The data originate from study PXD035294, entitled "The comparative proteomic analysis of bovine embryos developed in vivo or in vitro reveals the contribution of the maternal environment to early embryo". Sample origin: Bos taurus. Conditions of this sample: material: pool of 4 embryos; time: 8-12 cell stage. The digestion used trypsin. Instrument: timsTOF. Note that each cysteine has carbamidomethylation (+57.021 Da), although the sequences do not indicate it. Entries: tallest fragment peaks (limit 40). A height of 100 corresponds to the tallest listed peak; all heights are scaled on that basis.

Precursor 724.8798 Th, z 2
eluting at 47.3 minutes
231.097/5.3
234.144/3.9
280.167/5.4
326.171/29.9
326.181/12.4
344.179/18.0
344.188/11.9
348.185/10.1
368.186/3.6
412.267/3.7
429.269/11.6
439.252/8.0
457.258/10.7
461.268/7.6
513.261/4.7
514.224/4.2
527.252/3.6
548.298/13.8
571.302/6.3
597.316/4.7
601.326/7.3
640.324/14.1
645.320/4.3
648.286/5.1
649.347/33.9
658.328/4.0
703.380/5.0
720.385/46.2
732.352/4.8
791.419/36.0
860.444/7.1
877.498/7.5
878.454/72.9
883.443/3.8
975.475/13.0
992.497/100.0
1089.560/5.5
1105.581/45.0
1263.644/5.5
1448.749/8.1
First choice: ETLLNSAATSLNSK (very high, 99%)
Modifications: none
Precursor error: -4.7 ppm
Bonds covered: 11 of 13
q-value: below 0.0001
Protein: T-complex protein 1 subunit delta (CCT4, Q2T9X2)
Observed mass: 1447.745 Da
Residues the ladder does not order: E1-T2, S13-K14
Ion assignments: y2 +SK 234.14, y3 +N 348.19, y4 +L 461.27, y5 +S 548.30, y6 +T 649.35, y7 +A 720.39, y8 +A 791.42, y9 +S 878.45, y10 +N 992.50, y11 +L 1105.58, b2 +ET 231.10, b3 +L 344.18, b4 +L 457.26, b5 +N 571.30, b6 +S 658.33, y9-H2O 860.44, y10-NH3 975.48, y12-NH3^2+ 601.33, b3-H2O 326.17, b4-H2O 439.25, b6-H2O 640.32, b9-H2O 883.44, a4 429.27, parent 1448.75